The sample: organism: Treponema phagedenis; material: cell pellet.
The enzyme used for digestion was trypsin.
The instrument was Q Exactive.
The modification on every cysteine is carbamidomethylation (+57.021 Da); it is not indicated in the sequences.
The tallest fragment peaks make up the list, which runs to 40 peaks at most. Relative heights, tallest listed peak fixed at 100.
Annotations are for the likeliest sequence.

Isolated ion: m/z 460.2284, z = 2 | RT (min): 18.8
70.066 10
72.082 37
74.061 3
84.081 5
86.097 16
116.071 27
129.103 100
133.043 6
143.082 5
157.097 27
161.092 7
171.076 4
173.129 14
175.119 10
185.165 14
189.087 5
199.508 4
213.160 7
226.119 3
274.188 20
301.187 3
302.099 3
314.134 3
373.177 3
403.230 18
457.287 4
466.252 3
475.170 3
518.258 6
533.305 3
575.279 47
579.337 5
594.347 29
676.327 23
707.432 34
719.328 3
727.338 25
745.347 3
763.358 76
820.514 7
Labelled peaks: y1+ = 175.119, y2+ = 274.188, y3+ = 403.230, y4+ = 518.258, y5+ = 575.279, y6+ = 676.327, y7+ = 763.358, b2+ = 157.097, y7-H2O++ = 373.177, b3-H2O+ = 226.119, a2+ = 129.103, int(ST-CO) = 161.092, int(ST-H2O) = 171.076, int(ST) = 189.087, int(GDE) = 302.099, Imm-V = 72.082, Imm-T = 74.061
Top hit: GVSTGDEVR (prob. 99%)
PTMs: none
Error: +1.7 ppm
Measured neutral mass: 918.442 Da
Likely interfering peptide: VLLHRPGK [z=2] - b2+ = 213.160, y3+ = 301.187, y4+ = 457.287, y5+ = 594.347, y6+ = 707.432, y7+ = 820.514